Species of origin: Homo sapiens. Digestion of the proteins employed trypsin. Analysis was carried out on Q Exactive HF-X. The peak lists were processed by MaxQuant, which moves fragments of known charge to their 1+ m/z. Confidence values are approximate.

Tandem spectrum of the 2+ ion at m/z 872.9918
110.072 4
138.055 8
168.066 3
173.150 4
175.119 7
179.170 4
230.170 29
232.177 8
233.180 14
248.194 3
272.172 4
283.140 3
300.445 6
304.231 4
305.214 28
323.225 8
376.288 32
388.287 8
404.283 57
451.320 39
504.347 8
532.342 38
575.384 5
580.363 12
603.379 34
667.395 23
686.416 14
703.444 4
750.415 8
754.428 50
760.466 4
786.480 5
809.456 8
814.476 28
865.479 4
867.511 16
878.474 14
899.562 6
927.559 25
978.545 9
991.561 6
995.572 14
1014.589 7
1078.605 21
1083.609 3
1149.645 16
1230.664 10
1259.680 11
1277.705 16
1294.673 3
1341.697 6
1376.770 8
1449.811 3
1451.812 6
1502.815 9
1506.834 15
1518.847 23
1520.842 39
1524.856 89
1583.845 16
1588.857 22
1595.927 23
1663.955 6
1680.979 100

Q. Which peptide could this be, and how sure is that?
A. [TMTpro]-VQAM[Oxidation]QISSEK[TMTpro] (confidence 0.99)

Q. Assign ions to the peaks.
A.
ion	m/z
whole tag	305.214
a_1	376.288
b_1	404.283
y_1	451.320
a_2	504.347
b_2	532.342
a_3	575.384
y_2	580.363
b_3	603.379
y_3	667.395
b_4-CH4SO	686.416
b_4	750.415
y_4	754.428
b_5-CH4SO	814.476
y_5	867.511
b_5	878.474
b_6-CH4SO	927.559
y_6-NH3	978.545
b_6	991.561
y_6	995.572
b_7-CH4SO	1014.589
y_7-CH4SO	1078.605
y_8-CH4SO	1149.645
b_9-CH4SO	1230.664
y_9-CH4SO	1277.705
b_9	1294.673
y_9	1341.697

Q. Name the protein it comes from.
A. Protein CDV3 homolog (CDV3, Q9UKY7), residues 100 to 109.